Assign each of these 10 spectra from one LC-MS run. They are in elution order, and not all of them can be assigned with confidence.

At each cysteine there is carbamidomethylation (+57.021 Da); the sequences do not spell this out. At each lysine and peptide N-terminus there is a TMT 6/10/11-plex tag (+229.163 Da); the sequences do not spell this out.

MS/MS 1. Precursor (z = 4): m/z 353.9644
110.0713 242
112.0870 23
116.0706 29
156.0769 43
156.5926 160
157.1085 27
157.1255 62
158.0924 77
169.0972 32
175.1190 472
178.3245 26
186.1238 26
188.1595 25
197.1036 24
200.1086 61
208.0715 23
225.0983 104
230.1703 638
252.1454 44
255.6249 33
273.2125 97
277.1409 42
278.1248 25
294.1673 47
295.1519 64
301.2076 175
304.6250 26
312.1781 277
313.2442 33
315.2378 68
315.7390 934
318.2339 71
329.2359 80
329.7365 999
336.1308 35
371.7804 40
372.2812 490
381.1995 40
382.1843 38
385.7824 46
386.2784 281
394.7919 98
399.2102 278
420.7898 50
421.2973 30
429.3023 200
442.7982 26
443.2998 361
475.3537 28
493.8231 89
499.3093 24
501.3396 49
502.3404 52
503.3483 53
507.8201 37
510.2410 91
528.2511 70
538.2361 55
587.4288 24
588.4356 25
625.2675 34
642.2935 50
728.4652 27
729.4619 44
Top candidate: AKLNESHR (99%)
Bonds covered: 7 of 7
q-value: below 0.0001
Labelled peaks:
110.0713 242 imm(H)
112.0870 23 imm(R-NH3)
116.0706 29 ?
156.0769 43 ?
156.5926 160 y2(2+)
157.1085 27 y1-H2O
157.1255 62 ?
158.0924 77 y1-NH3
169.0972 32 ?
175.1190 472 y1
178.3245 26 ?
186.1238 26 ?
188.1595 25 ?
197.1036 24 int SH-CO
200.1086 61 y3(2+)
208.0715 23 ?
225.0983 104 int SH
230.1703 638 cleaved tag
252.1454 44 ?
255.6249 33 y4-H2O(2+)
273.2125 97 a1
277.1409 42 ?
278.1248 25 ?
294.1673 47 y2-H2O
295.1519 64 y2-NH3
301.2076 175 b1
304.6250 26 ?
312.1781 277 y2
313.2442 33 ?
315.2378 68 ?
315.7390 934 ?
318.2339 71 ?
329.2359 80 ?
329.7365 999 b2(2+)
336.1308 35 ?
371.7804 40 ?
372.2812 490 ?
381.1995 40 y3-H2O
382.1843 38 y3-NH3
385.7824 46 ?
386.2784 281 b3(2+)
394.7919 98 ?
399.2102 278 y3
420.7898 50 ?
421.2973 30 ?
429.3023 200 ?
442.7982 26 ?
443.2998 361 b4(2+)
475.3537 28 ?
493.8231 89 ?
499.3093 24 b5-NH3(2+)
501.3396 49 ?
502.3404 52 ?
503.3483 53 ?
507.8201 37 b5(2+)
510.2410 91 y4-H2O
528.2511 70 y4
538.2361 55 ?
587.4288 24 ?
588.4356 25 ?
625.2675 34 y5-NH3
642.2935 50 y5
728.4652 27 ?
729.4619 44 ?

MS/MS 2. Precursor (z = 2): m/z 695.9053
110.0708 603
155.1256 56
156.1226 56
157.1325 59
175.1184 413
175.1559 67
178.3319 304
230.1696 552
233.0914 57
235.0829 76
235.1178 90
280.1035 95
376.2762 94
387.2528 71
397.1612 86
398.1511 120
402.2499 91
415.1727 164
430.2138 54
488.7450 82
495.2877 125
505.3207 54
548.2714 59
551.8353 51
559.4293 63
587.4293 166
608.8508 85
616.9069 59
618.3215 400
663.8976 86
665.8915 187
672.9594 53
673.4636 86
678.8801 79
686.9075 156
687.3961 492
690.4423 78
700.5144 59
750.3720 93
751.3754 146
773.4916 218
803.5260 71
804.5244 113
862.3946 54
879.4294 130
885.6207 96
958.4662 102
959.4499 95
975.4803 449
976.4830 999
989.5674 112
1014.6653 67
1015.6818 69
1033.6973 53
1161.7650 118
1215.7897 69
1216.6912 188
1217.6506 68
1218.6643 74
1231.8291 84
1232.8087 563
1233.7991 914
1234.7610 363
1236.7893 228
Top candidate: AKDSEINR (70%); else KADSEINR (5%); else something unlisted (25%)
Two adjacent residues could be the other way round.
Labelled peaks (top candidate):
110.0708 603 ?
155.1256 56 ?
156.1226 56 ?
157.1325 59 ?
175.1184 413 y1
175.1559 67 ?
178.3319 304 ?
230.1696 552 cleaved tag
233.0914 57 ?
235.0829 76 ?
235.1178 90 ?
280.1035 95 ?
376.2762 94 ?
387.2528 71 ?
397.1612 86 ?
398.1511 120 ?
402.2499 91 y3
415.1727 164 ?
430.2138 54 ?
488.7450 82 ?
495.2877 125 b5(2+)
505.3207 54 ?
548.2714 59 ?
551.8353 51 ?
559.4293 63 ?
587.4293 166 ?
608.8508 85 b7(2+)
616.9069 59 ?
618.3215 400 y5
663.8976 86 ?
665.8915 187 ?
672.9594 53 ?
673.4636 86 ?
678.8801 79 ?
686.9075 156 precursor-H2O(2+)
687.3961 492 precursor-NH3(2+)
690.4423 78 ?
700.5144 59 ?
750.3720 93 ?
751.3754 146 ?
773.4916 218 b3
803.5260 71 ?
804.5244 113 ?
862.3946 54 ?
879.4294 130 ?
885.6207 96 ?
958.4662 102 ?
959.4499 95 ?
975.4803 449 ?
976.4830 999 ?
989.5674 112 b5
1014.6653 67 ?
1015.6818 69 ?
1033.6973 53 ?
1161.7650 118 ?
1215.7897 69 ?
1216.6912 188 b7
1217.6506 68 ?
1218.6643 74 ?
1231.8291 84 ?
1232.8087 563 ?
1233.7991 914 ?
1234.7610 363 ?
1236.7893 228 ?

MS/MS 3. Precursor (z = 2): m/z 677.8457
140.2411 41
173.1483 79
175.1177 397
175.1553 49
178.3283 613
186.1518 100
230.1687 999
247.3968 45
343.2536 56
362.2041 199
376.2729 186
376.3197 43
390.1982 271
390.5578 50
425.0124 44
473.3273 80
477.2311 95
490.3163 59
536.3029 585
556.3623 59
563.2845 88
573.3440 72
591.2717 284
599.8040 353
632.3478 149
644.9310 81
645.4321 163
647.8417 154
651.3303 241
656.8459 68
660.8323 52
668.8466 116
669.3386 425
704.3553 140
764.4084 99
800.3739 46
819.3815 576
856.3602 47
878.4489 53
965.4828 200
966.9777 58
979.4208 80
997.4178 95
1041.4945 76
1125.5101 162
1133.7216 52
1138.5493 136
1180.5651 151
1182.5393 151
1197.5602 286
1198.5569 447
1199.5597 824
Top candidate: CSNIDCK (99%)
Bonds covered: 6 of 6
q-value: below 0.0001
Labelled peaks:
140.2411 41 ?
173.1483 79 ?
175.1177 397 ?
175.1553 49 ?
178.3283 613 ?
186.1518 100 ?
230.1687 999 cleaved tag
247.3968 45 ?
343.2536 56 ?
362.2041 199 a1
376.2729 186 y1
376.3197 43 ?
390.1982 271 b1
390.5578 50 ?
425.0124 44 ?
473.3273 80 ?
477.2311 95 b2
490.3163 59 ?
536.3029 585 y2
556.3623 59 ?
563.2845 88 ?
573.3440 72 ?
591.2717 284 b3
599.8040 353 ?
632.3478 149 ?
644.9310 81 ?
645.4321 163 ?
647.8417 154 ?
651.3303 241 y3
656.8459 68 ?
660.8323 52 ?
668.8466 116 ?
669.3386 425 ?
704.3553 140 b4
764.4084 99 y4
800.3739 46 ?
819.3815 576 b5
856.3602 47 ?
878.4489 53 y5
965.4828 200 y6
966.9777 58 ?
979.4208 80 ?
997.4178 95 ?
1041.4945 76 ?
1125.5101 162 ?
1133.7216 52 ?
1138.5493 136 ?
1180.5651 151 ?
1182.5393 151 ?
1197.5602 286 ?
1198.5569 447 ?
1199.5597 824 ?

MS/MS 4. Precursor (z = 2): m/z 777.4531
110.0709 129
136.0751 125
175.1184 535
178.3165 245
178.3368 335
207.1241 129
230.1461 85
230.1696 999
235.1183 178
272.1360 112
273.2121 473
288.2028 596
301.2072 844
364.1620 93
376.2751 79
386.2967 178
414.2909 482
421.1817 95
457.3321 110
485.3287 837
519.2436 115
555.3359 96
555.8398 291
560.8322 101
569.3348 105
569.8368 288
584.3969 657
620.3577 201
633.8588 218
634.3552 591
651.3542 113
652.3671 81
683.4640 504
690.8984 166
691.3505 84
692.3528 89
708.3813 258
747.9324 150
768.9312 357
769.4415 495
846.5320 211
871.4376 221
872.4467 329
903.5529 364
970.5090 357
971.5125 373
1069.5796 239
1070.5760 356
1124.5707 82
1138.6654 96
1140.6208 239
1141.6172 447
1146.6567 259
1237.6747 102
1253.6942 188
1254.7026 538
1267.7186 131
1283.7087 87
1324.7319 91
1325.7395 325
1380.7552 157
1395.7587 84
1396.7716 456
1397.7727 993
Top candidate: ALAVVYGPHEIR (99%)
Bonds covered: 10 of 11
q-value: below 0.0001
Labelled peaks:
110.0709 129 imm(H)
136.0751 125 imm(Y)
175.1184 535 y1
178.3165 245 ?
178.3368 335 ?
207.1241 129 int PH-CO
230.1461 85 ?
230.1696 999 cleaved tag
235.1183 178 int PH
272.1360 112 ?
273.2121 473 a1
288.2028 596 y2
301.2072 844 b1
364.1620 93 int PHE
376.2751 79 ?
386.2967 178 a2
414.2909 482 b2
421.1817 95 int GPHE
457.3321 110 a3
485.3287 837 b3
519.2436 115 ?
555.3359 96 ?
555.8398 291 ?
560.8322 101 ?
569.3348 105 b9(2+)
569.8368 288 ?
584.3969 657 b4
620.3577 201 ?
633.8588 218 b10(2+)
634.3552 591 ?
651.3542 113 y5
652.3671 81 ?
683.4640 504 b5
690.8984 166 ?
691.3505 84 y6-NH3
692.3528 89 ?
708.3813 258 y6
747.9324 150 ?
768.9312 357 precursor-NH3(2+)
769.4415 495 ?
846.5320 211 b6
871.4376 221 y7
872.4467 329 ?
903.5529 364 b7
970.5090 357 y8
971.5125 373 y8 isotope
1069.5796 239 y9
1070.5760 356 ?
1124.5707 82 ?
1138.6654 96 ?
1140.6208 239 y10
1141.6172 447 ?
1146.6567 259 ?
1237.6747 102 ?
1253.6942 188 y11
1254.7026 538 ?
1267.7186 131 ?
1283.7087 87 ?
1324.7319 91 ?
1325.7395 325 ?
1380.7552 157 ?
1395.7587 84 ?
1396.7716 456 ?
1397.7727 993 ?

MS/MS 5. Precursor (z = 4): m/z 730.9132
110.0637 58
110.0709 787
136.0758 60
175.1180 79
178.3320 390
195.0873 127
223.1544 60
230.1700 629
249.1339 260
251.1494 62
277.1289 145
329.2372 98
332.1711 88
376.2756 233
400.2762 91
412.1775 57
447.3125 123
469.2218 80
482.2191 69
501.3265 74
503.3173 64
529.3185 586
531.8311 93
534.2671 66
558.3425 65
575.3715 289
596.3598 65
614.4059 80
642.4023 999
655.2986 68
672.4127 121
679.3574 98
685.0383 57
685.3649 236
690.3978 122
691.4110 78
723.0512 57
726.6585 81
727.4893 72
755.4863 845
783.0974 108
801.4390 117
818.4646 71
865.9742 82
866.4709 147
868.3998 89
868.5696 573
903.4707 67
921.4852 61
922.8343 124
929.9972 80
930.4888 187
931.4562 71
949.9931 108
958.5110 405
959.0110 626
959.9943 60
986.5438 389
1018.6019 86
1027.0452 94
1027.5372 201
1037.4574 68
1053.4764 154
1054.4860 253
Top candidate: VAELILHGQEEEKPAQDQAK (99%)
Bonds covered: 17 of 19
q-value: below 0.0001
Labelled peaks:
110.0637 58 ?
110.0709 787 imm(H)
136.0758 60 ?
175.1180 79 ?
178.3320 390 ?
195.0873 127 int HG
223.1544 60 int LH-CO
230.1700 629 cleaved tag
249.1339 260 ?
251.1494 62 int LH
277.1289 145 ?
329.2372 98 b1
332.1711 88 ?
376.2756 233 y1
400.2762 91 b2
412.1775 57 ?
447.3125 123 y2
469.2218 80 ?
482.2191 69 ?
501.3265 74 a3
503.3173 64 b7(2+)
529.3185 586 b3
531.8311 93 b8(2+)
534.2671 66 ?
558.3425 65 y3-NH3
575.3715 289 y3
596.3598 65 ?
614.4059 80 a4
642.4023 999 b4
655.2986 68 ?
672.4127 121 y8(2+)
679.3574 98 ?
685.0383 57 ?
685.3649 236 ?
690.3978 122 y4
691.4110 78 ?
723.0512 57 ?
726.6585 81 precursor-NH3(4+)
727.4893 72 a5
755.4863 845 b5
783.0974 108 ?
801.4390 117 y10(2+)
818.4646 71 y5
865.9742 82 y11(2+)
866.4709 147 y11(2+) isotope
868.3998 89 ?
868.5696 573 b6
903.4707 67 ?
921.4852 61 y12-NH3(2+)
922.8343 124 ?
929.9972 80 y12(2+)
930.4888 187 ?
931.4562 71 ?
949.9931 108 y13-NH3(2+)
958.5110 405 y13(2+)
959.0110 626 y13(2+) isotope
959.9943 60 ?
986.5438 389 y7
1018.6019 86 ?
1027.0452 94 y14(2+)
1027.5372 201 ?
1037.4574 68 ?
1053.4764 154 ?
1054.4860 253 ?

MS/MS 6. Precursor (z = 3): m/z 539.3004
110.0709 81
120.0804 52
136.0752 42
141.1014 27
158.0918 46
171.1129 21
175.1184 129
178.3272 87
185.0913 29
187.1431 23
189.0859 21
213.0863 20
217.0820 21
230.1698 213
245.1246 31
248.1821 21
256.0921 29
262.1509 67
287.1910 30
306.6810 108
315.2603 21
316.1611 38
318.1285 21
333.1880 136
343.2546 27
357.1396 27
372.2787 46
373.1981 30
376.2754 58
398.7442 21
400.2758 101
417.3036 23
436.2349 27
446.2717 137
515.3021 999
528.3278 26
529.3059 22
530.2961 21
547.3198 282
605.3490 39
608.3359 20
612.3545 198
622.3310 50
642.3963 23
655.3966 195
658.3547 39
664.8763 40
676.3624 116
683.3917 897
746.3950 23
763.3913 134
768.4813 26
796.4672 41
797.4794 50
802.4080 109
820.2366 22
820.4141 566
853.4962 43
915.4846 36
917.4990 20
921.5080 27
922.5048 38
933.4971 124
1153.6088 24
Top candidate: GLDPALGSETLASR (99%)
Bonds covered: 13 of 13
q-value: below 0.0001
Labelled peaks:
110.0709 81 ?
120.0804 52 ?
136.0752 42 ?
141.1014 27 ?
158.0918 46 y1-NH3
171.1129 21 int LG
175.1184 129 y1
178.3272 87 ?
185.0913 29 int DP-CO
187.1431 23 ?
189.0859 21 int SE-CO
213.0863 20 int DP
217.0820 21 int SE
230.1698 213 cleaved tag
245.1246 31 y2-NH3
248.1821 21 ?
256.0921 29 ?
262.1509 67 y2
287.1910 30 b1
306.6810 108 ?
315.2603 21 ?
316.1611 38 y3-NH3
318.1285 21 int SET
333.1880 136 y3
343.2546 27 ?
357.1396 27 ?
372.2787 46 a2
373.1981 30 y7-H2O(2+)
376.2754 58 ?
398.7442 21 ?
400.2758 101 b2
417.3036 23 ?
436.2349 27 ?
446.2717 137 y4
515.3021 999 b3
528.3278 26 ?
529.3059 22 y5-H2O
530.2961 21 y5-NH3
547.3198 282 y5
605.3490 39 ?
608.3359 20 ?
612.3545 198 b4
622.3310 50 ?
642.3963 23 ?
655.3966 195 a5
658.3547 39 y6-H2O
664.8763 40 ?
676.3624 116 y6
683.3917 897 b5
746.3950 23 ?
763.3913 134 y7
768.4813 26 ?
796.4672 41 ?
797.4794 50 ?
802.4080 109 y8-H2O
820.2366 22 ?
820.4141 566 y8
853.4962 43 b7
915.4846 36 y9-H2O
917.4990 20 ?
921.5080 27 ?
922.5048 38 ?
933.4971 124 y9
1153.6088 24 ?

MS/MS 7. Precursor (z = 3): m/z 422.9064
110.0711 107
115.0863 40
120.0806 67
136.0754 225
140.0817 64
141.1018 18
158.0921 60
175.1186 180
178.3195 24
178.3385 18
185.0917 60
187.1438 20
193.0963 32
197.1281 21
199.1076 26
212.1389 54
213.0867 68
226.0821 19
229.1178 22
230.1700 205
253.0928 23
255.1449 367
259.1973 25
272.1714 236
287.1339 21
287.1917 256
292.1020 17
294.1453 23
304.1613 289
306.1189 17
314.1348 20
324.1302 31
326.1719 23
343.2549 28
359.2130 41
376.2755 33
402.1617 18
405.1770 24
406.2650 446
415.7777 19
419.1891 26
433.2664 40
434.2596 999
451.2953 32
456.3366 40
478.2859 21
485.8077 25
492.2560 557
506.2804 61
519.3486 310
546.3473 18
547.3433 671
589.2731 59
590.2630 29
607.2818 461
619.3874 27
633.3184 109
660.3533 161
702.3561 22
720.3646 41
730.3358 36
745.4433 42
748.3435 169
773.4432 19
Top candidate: GFLIDGYPR (99%)
Bonds covered: 7 of 8
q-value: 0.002
Labelled peaks:
110.0711 107 ?
115.0863 40 ?
120.0806 67 imm(F)
136.0754 225 imm(Y)
140.0817 64 ?
141.1018 18 ?
158.0921 60 y1-NH3
175.1186 180 y1
178.3195 24 ?
178.3385 18 ?
185.0917 60 ?
187.1438 20 ?
193.0963 32 ?
197.1281 21 ?
199.1076 26 ?
212.1389 54 ?
213.0867 68 ?
226.0821 19 ?
229.1178 22 int ID
230.1700 205 cleaved tag
253.0928 23 ?
255.1449 367 y2-NH3
259.1973 25 a1
272.1714 236 y2
287.1339 21 ?
287.1917 256 b1
292.1020 17 ?
294.1453 23 ?
304.1613 289 ?
306.1189 17 ?
314.1348 20 ?
324.1302 31 ?
326.1719 23 ?
343.2549 28 ?
359.2130 41 ?
376.2755 33 ?
402.1617 18 ?
405.1770 24 ?
406.2650 446 a2
415.7777 19 ?
419.1891 26 ?
433.2664 40 ?
434.2596 999 b2
451.2953 32 ?
456.3366 40 ?
478.2859 21 ?
485.8077 25 ?
492.2560 557 y4
506.2804 61 ?
519.3486 310 a3
546.3473 18 ?
547.3433 671 b3
589.2731 59 y5-H2O
590.2630 29 ?
607.2818 461 y5
619.3874 27 ?
633.3184 109 ?
660.3533 161 ?
702.3561 22 y6-H2O
720.3646 41 y6
730.3358 36 ?
745.4433 42 ?
748.3435 169 ?
773.4432 19 ?

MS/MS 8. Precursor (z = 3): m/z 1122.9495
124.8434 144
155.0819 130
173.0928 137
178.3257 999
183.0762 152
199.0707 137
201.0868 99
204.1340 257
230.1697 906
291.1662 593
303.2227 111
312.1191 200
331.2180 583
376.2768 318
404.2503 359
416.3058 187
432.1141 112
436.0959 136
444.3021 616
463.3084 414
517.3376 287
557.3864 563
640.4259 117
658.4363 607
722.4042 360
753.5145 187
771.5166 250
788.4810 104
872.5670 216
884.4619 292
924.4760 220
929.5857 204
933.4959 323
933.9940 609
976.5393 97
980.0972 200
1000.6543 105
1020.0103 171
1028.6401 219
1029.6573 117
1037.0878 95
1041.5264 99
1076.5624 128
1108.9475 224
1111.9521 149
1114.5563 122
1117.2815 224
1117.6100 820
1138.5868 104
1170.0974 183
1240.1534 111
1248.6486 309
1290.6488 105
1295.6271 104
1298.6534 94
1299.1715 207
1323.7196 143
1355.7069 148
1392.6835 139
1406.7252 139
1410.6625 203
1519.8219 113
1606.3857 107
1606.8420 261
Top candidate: TILTLTGVSTLGDVKNNQESDCVSK (99%)
Bonds covered: 14 of 24
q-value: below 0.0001
Labelled peaks:
124.8434 144 ?
155.0819 130 ?
173.0928 137 ?
178.3257 999 ?
183.0762 152 ?
199.0707 137 ?
201.0868 99 ?
204.1340 257 ?
230.1697 906 cleaved tag
291.1662 593 ?
303.2227 111 a1
312.1191 200 ?
331.2180 583 b1
376.2768 318 y1
404.2503 359 ?
416.3058 187 a2
432.1141 112 ?
436.0959 136 ?
444.3021 616 b2
463.3084 414 y2
517.3376 287 ?
557.3864 563 b3
640.4259 117 b4-H2O
658.4363 607 b4
722.4042 360 y4
753.5145 187 b5-H2O
771.5166 250 b5
788.4810 104 ?
872.5670 216 b6
884.4619 292 ?
924.4760 220 y6
929.5857 204 b7
933.4959 323 y12(2+)
933.9940 609 y12(2+) isotope
976.5393 97 ?
980.0972 200 ?
1000.6543 105 ?
1020.0103 171 ?
1028.6401 219 ?
1029.6573 117 ?
1037.0878 95 ?
1041.5264 99 ?
1076.5624 128 ?
1108.9475 224 ?
1111.9521 149 ?
1114.5563 122 ?
1117.2815 224 precursor-NH3(3+)
1117.6100 820 precursor-NH3(3+) isotope
1138.5868 104 ?
1170.0974 183 y17(2+)
1240.1534 111 ?
1248.6486 309 ?
1290.6488 105 ?
1295.6271 104 y9
1298.6534 94 y20(2+)
1299.1715 207 ?
1323.7196 143 ?
1355.7069 148 ?
1392.6835 139 ?
1406.7252 139 ?
1410.6625 203 ?
1519.8219 113 ?
1606.3857 107 ?
1606.8420 261 ?

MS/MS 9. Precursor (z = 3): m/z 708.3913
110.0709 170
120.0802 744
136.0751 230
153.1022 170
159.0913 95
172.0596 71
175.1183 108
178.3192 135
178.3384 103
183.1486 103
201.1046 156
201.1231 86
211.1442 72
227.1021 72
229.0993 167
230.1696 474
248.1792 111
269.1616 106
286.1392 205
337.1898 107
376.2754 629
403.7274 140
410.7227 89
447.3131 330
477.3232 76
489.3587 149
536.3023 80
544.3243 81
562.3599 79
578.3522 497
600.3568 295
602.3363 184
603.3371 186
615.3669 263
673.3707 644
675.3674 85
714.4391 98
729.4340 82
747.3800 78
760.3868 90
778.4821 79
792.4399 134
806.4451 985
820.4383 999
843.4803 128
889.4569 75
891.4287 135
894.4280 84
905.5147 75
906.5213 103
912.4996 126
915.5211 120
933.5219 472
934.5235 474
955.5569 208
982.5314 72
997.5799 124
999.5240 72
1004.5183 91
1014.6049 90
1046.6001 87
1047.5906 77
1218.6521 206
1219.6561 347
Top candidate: SGVEAFILGDVPMMAK (99%)
Bonds covered: 10 of 15
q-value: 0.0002
Labelled peaks:
110.0709 170 ?
120.0802 744 imm(F)
136.0751 230 ?
153.1022 170 ?
159.0913 95 ?
172.0596 71 ?
175.1183 108 ?
178.3192 135 ?
178.3384 103 ?
183.1486 103 ?
201.1046 156 int PM-CO
201.1231 86 ?
211.1442 72 ?
227.1021 72 ?
229.0993 167 int PM
230.1696 474 cleaved tag
248.1792 111 ?
269.1616 106 ?
286.1392 205 int GVE
337.1898 107 ?
376.2754 629 y1
403.7274 140 y5(2+)
410.7227 89 ?
447.3131 330 y2
477.3232 76 ?
489.3587 149 ?
536.3023 80 ?
544.3243 81 ?
562.3599 79 ?
578.3522 497 y3
600.3568 295 ?
602.3363 184 b4
603.3371 186 ?
615.3669 263 ?
673.3707 644 b5
675.3674 85 ?
714.4391 98 ?
729.4340 82 ?
747.3800 78 ?
760.3868 90 ?
778.4821 79 ?
792.4399 134 a6
806.4451 985 y5
820.4383 999 b6
843.4803 128 ?
889.4569 75 ?
891.4287 135 ?
894.4280 84 ?
905.5147 75 y6
906.5213 103 ?
912.4996 126 ?
915.5211 120 ?
933.5219 472 b7
934.5235 474 b7 isotope
955.5569 208 ?
982.5314 72 ?
997.5799 124 ?
999.5240 72 ?
1004.5183 91 ?
1014.6049 90 ?
1046.6001 87 b8
1047.5906 77 ?
1218.6521 206 b10
1219.6561 347 ?

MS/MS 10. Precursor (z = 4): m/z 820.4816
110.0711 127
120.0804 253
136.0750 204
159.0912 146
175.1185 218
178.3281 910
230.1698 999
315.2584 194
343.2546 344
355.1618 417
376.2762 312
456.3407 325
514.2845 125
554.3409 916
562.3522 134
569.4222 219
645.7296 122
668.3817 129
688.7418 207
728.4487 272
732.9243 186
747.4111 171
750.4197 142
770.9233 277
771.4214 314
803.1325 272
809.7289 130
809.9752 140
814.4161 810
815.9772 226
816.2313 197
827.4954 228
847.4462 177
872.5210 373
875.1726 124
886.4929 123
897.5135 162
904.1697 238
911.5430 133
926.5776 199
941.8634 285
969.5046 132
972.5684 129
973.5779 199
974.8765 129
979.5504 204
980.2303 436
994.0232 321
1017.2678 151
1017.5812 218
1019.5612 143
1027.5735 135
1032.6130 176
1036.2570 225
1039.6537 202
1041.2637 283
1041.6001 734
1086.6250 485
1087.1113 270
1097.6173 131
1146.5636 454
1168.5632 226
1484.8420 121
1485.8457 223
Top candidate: LILSTDTLEELKEIDKGMWK (99%)
Bonds covered: 14 of 19
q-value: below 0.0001
Labelled peaks:
110.0711 127 ?
120.0804 253 ?
136.0750 204 ?
159.0912 146 imm(W)
175.1185 218 ?
178.3281 910 ?
230.1698 999 cleaved tag
315.2584 194 a1
343.2546 344 b1
355.1618 417 ?
376.2762 312 y1
456.3407 325 b2
514.2845 125 ?
554.3409 916 y5(2+)
562.3522 134 y2
569.4222 219 b3
645.7296 122 y10(3+)
668.3817 129 ?
688.7418 207 y11(3+)
728.4487 272 ?
732.9243 186 y8(2+)
747.4111 171 ?
750.4197 142 y4
770.9233 277 ?
771.4214 314 ?
803.1325 272 y14(3+)
809.7289 130 ?
809.9752 140 ?
814.4161 810 ?
815.9772 226 precursor-H2O(4+)
816.2313 197 precursor-NH3(4+)
827.4954 228 ?
847.4462 177 ?
872.5210 373 b6
875.1726 124 ?
886.4929 123 ?
897.5135 162 ?
904.1697 238 y17(3+)
911.5430 133 y9(2+)
926.5776 199 ?
941.8634 285 y18(3+)
969.5046 132 ?
972.5684 129 b13(2+)
973.5779 199 b7
974.8765 129 ?
979.5504 204 y19(3+)
980.2303 436 ?
994.0232 321 ?
1017.2678 151 ?
1017.5812 218 ?
1019.5612 143 ?
1027.5735 135 ?
1032.6130 176 y11(2+)
1036.2570 225 ?
1039.6537 202 ?
1041.2637 283 ?
1041.6001 734 ?
1086.6250 485 b15(2+)
1087.1113 270 ?
1097.6173 131 ?
1146.5636 454 ?
1168.5632 226 ?
1484.8420 121 ?
1485.8457 223 ?

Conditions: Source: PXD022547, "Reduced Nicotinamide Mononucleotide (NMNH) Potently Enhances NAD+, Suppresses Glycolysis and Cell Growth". Organism of origin: Homo sapiens. The sample: material: cultured cells. The protease here was trypsin. Instrument: Orbitrap Fusion Lumos (fragmentation by HCD).